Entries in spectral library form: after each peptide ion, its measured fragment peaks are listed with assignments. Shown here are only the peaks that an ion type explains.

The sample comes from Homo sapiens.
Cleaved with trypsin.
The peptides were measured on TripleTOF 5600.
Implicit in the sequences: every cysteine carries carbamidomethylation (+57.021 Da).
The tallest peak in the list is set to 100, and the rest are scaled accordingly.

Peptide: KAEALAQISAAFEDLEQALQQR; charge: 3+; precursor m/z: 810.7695
86.095 : 24 (imm L/I), 431.238 : 71 (y3), 513.306 : 37 (b5), 544.331 : 26 (y4), 584.351 : 24 (b6), 615.351 : 22 (y5), 712.409 : 24 (b7), 825.487 : 24 (b8), 872.474 : 100 (y7), 912.536 : 24 (b9)
983.567 : 38 (b10), 985.539 : 37 (y8), 1054.576 : 30 (b11), 1100.561 : 27 (y9), 1211.620 : 30 (y10-18), 1229.619 : 21 (y10), 1445.760 : 24 (b14)
Assignment confidence: high

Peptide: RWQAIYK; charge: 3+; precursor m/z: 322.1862
86.098 : 15 (imm L/I), 136.078 : 17 (imm Y), 147.113 : 16 (y1), 236.128 : 27 (b3^2), 310.175 : 100 (y2), 315.195 : 9 (a2), 343.185 : 60 (b2), 423.260 : 65 (y3), 471.241 : 35 (b3), 494.299 : 94 (y4)
525.262 : 37 (b4-17), 542.290 : 49 (b4)
Assignment confidence: high